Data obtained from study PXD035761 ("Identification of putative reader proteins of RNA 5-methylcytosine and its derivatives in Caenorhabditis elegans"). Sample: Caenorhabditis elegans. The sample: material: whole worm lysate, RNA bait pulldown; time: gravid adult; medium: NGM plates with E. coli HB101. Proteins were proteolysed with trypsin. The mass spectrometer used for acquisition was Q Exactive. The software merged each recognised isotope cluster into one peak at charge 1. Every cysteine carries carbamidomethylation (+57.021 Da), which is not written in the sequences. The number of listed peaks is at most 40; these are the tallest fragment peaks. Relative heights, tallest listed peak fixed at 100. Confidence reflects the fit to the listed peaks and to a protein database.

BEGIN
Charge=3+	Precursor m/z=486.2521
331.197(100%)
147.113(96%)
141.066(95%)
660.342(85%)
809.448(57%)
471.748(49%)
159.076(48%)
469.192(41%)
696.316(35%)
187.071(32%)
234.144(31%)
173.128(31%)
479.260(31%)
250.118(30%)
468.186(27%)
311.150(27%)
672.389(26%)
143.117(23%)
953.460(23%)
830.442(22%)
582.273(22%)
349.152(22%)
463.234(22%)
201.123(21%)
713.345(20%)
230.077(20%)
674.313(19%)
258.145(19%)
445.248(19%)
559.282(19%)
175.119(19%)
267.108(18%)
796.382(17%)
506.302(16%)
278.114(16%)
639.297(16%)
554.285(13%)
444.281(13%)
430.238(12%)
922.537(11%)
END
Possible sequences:
1) ADNYAIHEVLPSK: 99%
Calculated monoisotopic mass: 1455.7358 Da | Error: -0.9 ppm | Share of listed intensity explained: 37% | Bonds covered: 8 of 12 | Species: Caenorhabditis elegans | Precursor neutral mass: 1455.734 Da | Residues the ladder does not order: A1-D2, N3-A5, E8-V9
Peak labels:
m/z 147.11: y1
m/z 234.14: y2
m/z 331.20: y3
m/z 444.28: y4
m/z 672.39: y6
m/z 809.45: y7
m/z 922.54: y8
m/z 187.07: b2
m/z 159.08: a2
m/z 349.15: int(NYA)
m/z 479.26: int(IHEV)